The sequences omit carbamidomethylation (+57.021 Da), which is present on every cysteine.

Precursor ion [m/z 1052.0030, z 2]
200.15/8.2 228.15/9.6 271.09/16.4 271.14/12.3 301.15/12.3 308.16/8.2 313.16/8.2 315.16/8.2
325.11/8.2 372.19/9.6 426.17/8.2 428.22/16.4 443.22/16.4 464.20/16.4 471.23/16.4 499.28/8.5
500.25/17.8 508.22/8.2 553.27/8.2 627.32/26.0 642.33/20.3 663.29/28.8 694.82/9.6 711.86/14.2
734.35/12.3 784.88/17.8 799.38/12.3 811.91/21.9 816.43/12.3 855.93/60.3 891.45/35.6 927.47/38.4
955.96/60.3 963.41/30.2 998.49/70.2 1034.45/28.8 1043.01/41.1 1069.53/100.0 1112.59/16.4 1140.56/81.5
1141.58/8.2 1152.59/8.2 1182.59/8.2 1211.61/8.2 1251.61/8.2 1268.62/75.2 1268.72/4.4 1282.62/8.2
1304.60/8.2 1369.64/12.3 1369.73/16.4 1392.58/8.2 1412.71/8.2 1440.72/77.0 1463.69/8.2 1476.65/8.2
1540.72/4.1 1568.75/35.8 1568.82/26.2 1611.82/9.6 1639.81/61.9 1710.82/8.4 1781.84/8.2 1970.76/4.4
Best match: RAAEAQTAQAAAQTAQAAAESS
Est. probability: 0.99
Could also be: n/a
Modifications: none | Chemical formula: C83H139N29O35 | Share of listed intensity explained: 67% | Bond coverage: 15 of 21
Ion assignments:
ion	m/z
a2	200.15
b2	228.15
int. AQA	271.14
int. AQT	301.15
b4	428.22
y5	464.20
b6	627.32
y7	663.29
b15-18^2	711.86
b16^2	784.88
b17-17^2	811.91
b18^2	855.93
b19^2	891.45
b9	927.47
b20^2	955.96
b10	998.49
precursor-18^2	1043.01
b11	1069.53
b12	1140.56
b13-17	1251.61
b13	1268.62
y14	1304.60
a15	1412.71
b15	1440.72
a17	1611.82
b17	1639.81
b18	1710.82

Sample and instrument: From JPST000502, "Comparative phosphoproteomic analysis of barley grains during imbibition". Experimental condition: organism: Hordeum vulgare; strain: Golden Promise; material: embryo; extract: phosphopeptide enrichment (HAMMOC, titania). Proteolysis was carried out with trypsin. Spectra were acquired on TripleTOF 5600.